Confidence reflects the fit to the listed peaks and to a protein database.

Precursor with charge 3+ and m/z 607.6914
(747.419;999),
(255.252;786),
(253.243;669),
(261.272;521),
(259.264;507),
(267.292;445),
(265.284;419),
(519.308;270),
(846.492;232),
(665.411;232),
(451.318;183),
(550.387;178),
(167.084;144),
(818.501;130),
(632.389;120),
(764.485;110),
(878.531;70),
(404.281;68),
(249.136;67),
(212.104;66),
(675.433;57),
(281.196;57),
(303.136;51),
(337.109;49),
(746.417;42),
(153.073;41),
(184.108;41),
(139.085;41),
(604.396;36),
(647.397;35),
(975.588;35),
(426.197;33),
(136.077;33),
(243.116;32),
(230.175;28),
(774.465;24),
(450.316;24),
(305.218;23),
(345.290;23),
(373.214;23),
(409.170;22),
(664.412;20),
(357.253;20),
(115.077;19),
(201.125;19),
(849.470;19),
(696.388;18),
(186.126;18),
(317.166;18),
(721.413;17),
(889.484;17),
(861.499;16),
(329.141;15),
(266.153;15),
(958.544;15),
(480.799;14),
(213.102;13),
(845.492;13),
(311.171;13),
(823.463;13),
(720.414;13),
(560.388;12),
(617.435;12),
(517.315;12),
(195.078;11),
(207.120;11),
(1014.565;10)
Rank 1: [TMTpro]-VDIDVPNVDVK[TMTpro]
Estimated confidence: 0.99
Modified residues: a TMTpro tag on the N-terminus and a TMTpro tag on K11 | Chemical formula: C69[13C]14H139N15[15N]4O25 | Theoretical neutral mass: 1820.0541 Da | Error: -0.9 ppm | Precursor neutral mass: 1820.052 Da | Order not shown by the fragments: none
Labelled peaks: 451.318 (y1), 550.387 (y2), 665.411 (y3), 764.485 (y4), 878.531 (y5), 975.588 (y6), 404.281 (b1), 519.308 (b2), 632.389 (b3), 747.419 (b4), 846.492 (b5), 647.397 (y3-H2O), 861.499 (y5-NH3), 958.544 (y6-NH3), 604.396 (a3), 311.171 (int. VPN), 426.197 (int. DVPN)

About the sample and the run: The sample originates from Cricetulus griseus. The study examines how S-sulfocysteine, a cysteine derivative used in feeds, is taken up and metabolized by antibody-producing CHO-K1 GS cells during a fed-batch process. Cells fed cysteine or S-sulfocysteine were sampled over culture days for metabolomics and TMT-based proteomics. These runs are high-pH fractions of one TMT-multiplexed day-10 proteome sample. Sample details: run type: fraction series; strain: CHO-K1 GS; material: cells; extract: tryptic peptides, high pH reversed-phase fraction; fraction: fraction 2. For digestion, trypsin was used. Instrument | timsTOF Pro.